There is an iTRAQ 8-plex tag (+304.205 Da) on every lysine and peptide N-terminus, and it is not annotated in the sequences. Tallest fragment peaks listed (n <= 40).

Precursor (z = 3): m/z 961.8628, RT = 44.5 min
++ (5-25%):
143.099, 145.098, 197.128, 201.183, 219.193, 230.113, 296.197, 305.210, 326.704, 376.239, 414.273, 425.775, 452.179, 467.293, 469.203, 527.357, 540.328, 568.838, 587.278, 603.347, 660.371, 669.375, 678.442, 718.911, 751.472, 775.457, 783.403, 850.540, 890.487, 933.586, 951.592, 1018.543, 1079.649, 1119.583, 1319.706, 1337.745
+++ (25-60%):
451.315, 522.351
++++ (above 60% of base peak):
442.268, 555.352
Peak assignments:
y1	451.315
y2	522.351
y4	678.442
y5	775.457
y6	890.487
y7	1018.543
y8	1119.583
y10	1319.706
b1	442.268
b2	555.352
b3++	326.704
b4	751.472
b4++	376.239
b5	850.540
b5++	425.775
b6	951.592
b7	1079.649
b7++	540.328
b8++	568.838
b10	1337.745
b10++	669.375
b11++	718.911
b6-H2O	933.586
b6-H2O++	467.293
b9-H2O++	603.347
a1	414.273
a2	527.357
PV internal	197.128
TQ internal	230.113
PVV internal	296.197
intact tag	305.210
Sequence: HIPVVTQGSNVQSLTQDD[-18.0106]GVAK 85%; alternatively HIPVVTQGSNVQSLTQD[-18.0106]DGVAK 5%
Modifications: dehydration on D18
Monoisotopic mass: 2882.5711 Da
Precursor mass error: -1.6 ppm
Explained intensity: 87%

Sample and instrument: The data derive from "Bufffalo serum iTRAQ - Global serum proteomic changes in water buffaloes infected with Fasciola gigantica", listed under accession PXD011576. Sample from Bos taurus. Recorded for this sample: material: serum; extract: abundant protein depletion (ProteoMiner), tryptic peptides. Peptides were produced with trypsin as the protease. Fragmentation by HCD; spectra measured on LTQ Orbitrap.